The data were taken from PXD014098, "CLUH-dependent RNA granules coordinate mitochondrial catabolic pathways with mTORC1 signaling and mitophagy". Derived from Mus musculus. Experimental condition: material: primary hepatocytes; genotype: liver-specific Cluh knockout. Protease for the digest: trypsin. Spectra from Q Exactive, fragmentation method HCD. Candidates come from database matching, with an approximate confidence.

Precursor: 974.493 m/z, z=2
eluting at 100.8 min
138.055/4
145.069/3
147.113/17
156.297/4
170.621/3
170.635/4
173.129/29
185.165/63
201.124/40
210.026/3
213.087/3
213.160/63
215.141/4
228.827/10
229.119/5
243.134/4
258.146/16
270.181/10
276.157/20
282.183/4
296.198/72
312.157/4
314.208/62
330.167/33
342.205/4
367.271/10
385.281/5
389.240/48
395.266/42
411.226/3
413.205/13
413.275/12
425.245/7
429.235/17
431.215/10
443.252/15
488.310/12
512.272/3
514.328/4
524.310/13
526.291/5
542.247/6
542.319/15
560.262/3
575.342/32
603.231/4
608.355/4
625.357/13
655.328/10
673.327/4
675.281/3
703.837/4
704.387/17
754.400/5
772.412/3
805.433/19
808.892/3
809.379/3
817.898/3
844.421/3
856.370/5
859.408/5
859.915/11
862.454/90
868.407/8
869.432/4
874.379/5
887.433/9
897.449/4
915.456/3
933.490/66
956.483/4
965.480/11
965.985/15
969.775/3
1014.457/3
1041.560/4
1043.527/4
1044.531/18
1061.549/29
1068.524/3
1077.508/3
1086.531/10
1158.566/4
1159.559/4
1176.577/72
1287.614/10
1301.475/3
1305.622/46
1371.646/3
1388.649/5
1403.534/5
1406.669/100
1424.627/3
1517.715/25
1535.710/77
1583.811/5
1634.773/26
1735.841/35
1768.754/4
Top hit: IVTVETEDQAGTESVLEK (almost certain)
Intensity explained: 87%
Bonds covered: 16 of 17
Species: Mus musculus
Observed mass: 1946.971 Da
Residues whose order the peaks leave open: I1-V2
Ions assigned: y1 at 147.11, VT-CO internal at 173.13, a2 at 185.17, VT internal at 201.12, b2 at 213.16, LE-CO internal at 215.14, VE internal at 229.12, LE internal at 243.13, y2-H2O at 258.15, y2 at 276.16, b3-H2O at 296.20, TVE-H2O internal at 312.16, b3 at 314.21, TVE internal at 330.17, VLE internal at 342.21, a4 at 385.28, y3 at 389.24, b4-H2O at 395.27, b4 at 413.28, VTVE internal at 429.24, TVET internal at 431.22, y4 at 488.31, a5 at 514.33, b5-H2O at 524.31, b5 at 542.32, y5 at 575.34, b6-H2O at 625.36, y13++ at 703.84, y6 at 704.39, b7-H2O at 754.40, b7 at 772.41, y7 at 805.43, y15-H2O++ at 808.89, y15-NH3++ at 809.38, y15++ at 817.90, y16-H2O++ at 859.41, y8 at 862.45, y16++ at 868.41, b8-H2O at 869.43, b8 at 887.43, y9 at 933.49, precursor-H2O++ at 965.48, precursor-NH3++ at 965.99, y10-H2O at 1043.53, y10-NH3 at 1044.53, y10 at 1061.55, b10-H2O at 1068.52, b10 at 1086.53, y11-H2O at 1158.57, y11-NH3 at 1159.56, y11 at 1176.58, y12-H2O at 1287.61, y12 at 1305.62, y13-H2O at 1388.65, y13 at 1406.67, y14-H2O at 1517.72, y14 at 1535.71, y15 at 1634.77, y16 at 1735.84